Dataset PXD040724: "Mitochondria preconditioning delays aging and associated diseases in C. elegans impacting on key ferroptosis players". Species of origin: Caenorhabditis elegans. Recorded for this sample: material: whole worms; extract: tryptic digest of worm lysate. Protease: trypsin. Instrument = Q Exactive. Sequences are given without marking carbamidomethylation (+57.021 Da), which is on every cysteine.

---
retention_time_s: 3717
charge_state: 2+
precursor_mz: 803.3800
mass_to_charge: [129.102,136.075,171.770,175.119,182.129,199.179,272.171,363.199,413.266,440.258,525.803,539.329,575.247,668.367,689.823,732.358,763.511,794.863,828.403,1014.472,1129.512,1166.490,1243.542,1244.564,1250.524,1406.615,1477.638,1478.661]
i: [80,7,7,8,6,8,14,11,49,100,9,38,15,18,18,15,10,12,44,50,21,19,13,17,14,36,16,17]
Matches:
* KAYNDWCEVPAPR | 0.99
Elemental formula: C71H104N20O21S
Error: +3.0 ppm
Intensity explained: 64%
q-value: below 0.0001
Order taken from the database: P10-A11
Identified fragments: 136.075 imm. Y, 175.119 y1, 182.129 b2-H2O, 272.171 y2, 363.199 b3, 440.258 y4, 539.329 y5, 575.247 b5-NH3, 668.367 y6, 794.863 precursor-NH3^2, 828.403 y7, 1014.472 y8, 1129.512 y9, 1166.490 b9, 1243.542 y10, 1406.615 y11, 1477.638 y12